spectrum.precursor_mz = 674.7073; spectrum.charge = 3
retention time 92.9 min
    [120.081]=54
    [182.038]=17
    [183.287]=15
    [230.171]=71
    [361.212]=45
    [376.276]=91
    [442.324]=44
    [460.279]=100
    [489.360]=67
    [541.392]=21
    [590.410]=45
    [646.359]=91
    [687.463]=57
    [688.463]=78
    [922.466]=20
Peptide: [TMT6plex]-MVWFETPTNPTLK[TMT6plex], probability 99%
Modifications: a TMT 6/10/11-plex tag on the N-terminus and a TMT 6/10/11-plex tag on K13 | Chemical formula: C89[13C]8H150N18[15N]2O24S | Precursor mass error: -3.0 ppm | Cleavages seen: 8 of 12 | Protein match: Cystathionase (Cystathionine gamma-lyase), like isoform X1 (cthl, A0AC58JR39) | Organism: Danio rerio | Measured neutral mass: 2021.100 Da | Order taken from the database: F4-E5, T6-N9
Fragment matches:
120.08 F immonium
230.17 whole tag
361.21 b1
376.28 y1
460.28 b2
489.36 y2
590.41 y3
646.36 b3
687.46 y4
922.47 b5

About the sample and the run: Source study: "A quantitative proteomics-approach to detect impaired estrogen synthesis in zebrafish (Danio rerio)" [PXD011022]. Taxonomy: Danio rerio. Experimental condition: material: liver; time: 21 days exposure. Protease for the digest: trypsin. MS/MS acquired on Q Exactive.